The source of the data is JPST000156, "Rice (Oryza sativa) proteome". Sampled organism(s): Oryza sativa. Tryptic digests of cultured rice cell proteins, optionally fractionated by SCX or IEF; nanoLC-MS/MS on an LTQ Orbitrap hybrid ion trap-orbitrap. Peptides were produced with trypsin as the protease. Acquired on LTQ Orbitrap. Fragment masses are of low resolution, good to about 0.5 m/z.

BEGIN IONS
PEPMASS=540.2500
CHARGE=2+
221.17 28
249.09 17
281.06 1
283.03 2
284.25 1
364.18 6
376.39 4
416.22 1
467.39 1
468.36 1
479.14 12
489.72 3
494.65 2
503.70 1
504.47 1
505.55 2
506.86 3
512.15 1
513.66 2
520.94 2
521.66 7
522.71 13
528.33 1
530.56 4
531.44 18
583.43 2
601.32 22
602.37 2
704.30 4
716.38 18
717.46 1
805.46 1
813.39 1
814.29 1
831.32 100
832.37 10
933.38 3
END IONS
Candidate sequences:
* TFDDPQTQK	99%
PTMs: none | Formula: C46H70N12O18 | Calculated monoisotopic mass: 1078.4931 Da | Mass error: -7.1 ppm | Backbone bonds with an ion: 6 of 8 | Taxon: Oryza sativa | Precursor neutral mass: 1078.485 Da | Stretches of unproven order: P5-Q6, T7-Q8
Peak labels: a2+ (221.17), b2+ (249.09), b3+ (364.18), y3+ (376.39), b4+ (479.14), y8++ (489.72), p-H2O++ (531.44), y5+ (601.32), y5+ iso1 (602.37), b6+ (704.30), y6+ (716.38), y6+ iso1 (717.46), y7+ (831.32), y7+ iso1 (832.37), b8+ (933.38)